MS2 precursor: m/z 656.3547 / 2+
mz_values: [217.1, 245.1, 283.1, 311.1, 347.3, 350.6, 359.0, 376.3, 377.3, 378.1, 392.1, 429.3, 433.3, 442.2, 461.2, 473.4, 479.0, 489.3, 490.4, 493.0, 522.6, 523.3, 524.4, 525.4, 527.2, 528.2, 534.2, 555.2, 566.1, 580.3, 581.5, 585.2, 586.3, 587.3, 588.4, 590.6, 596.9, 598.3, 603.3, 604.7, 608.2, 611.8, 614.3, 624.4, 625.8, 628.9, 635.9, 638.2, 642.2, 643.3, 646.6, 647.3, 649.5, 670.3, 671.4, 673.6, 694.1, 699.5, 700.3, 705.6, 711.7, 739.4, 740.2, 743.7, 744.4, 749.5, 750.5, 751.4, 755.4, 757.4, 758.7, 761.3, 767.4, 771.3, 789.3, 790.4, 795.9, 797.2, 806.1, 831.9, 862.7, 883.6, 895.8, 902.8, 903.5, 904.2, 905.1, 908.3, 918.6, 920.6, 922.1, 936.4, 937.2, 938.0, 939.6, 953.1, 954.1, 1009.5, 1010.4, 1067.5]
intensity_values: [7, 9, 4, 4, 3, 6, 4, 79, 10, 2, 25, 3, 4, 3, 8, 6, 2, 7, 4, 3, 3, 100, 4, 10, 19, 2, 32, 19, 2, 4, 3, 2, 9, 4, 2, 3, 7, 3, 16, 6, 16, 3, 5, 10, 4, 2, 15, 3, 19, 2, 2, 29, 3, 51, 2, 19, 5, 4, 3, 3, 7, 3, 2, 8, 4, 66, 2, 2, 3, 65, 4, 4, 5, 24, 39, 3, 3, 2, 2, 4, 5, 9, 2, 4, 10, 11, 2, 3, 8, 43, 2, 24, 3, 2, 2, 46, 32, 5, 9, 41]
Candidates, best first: {"MLFYSFFK(+229.16)": "firm, 99%"}
Chemical formula: C64[13C]4H95N10[15N]O13S; Calculated mass: 1310.6936 Da; Intensity explained: 57%; Bond coverage: 6 of 7; Protein: U6 snRNA-associated Sm-like protein LSm2 (LSM2, Q9Y333); Residues: 1-8; Observed mass: 1310.695 Da
Annotation: {"376.3": "y1", "523.3": "y2", "670.3": "y3", "757.4": "y4", "920.6": "y5", "1067.5": "y6", "534.2": "y6^2", "245.1": "b2", "392.1": "b3", "555.2": "b4", "642.2": "b5", "789.3": "b6", "936.4": "b7", "903.5": "y5-NH3", "525.4": "y6-H2O^2", "771.3": "b6-H2O", "217.1": "a2", "527.2": "a4", "647.3": "precursor-H2O^2", "377.3": "y1 M+1", "524.4": "y2 M+1", "643.3": "b5 M+1", "671.4": "y3 M+1", "790.4": "b6 M+1"}

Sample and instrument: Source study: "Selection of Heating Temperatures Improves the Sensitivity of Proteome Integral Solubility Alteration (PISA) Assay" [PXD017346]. The biological material was derived from Homo sapiens. Sample conditions: material: cell line lysate. The digestion used trypsin. Which instrument and fragmentation? Orbitrap Fusion and CID. Fragment tolerance: 0.5 m/z.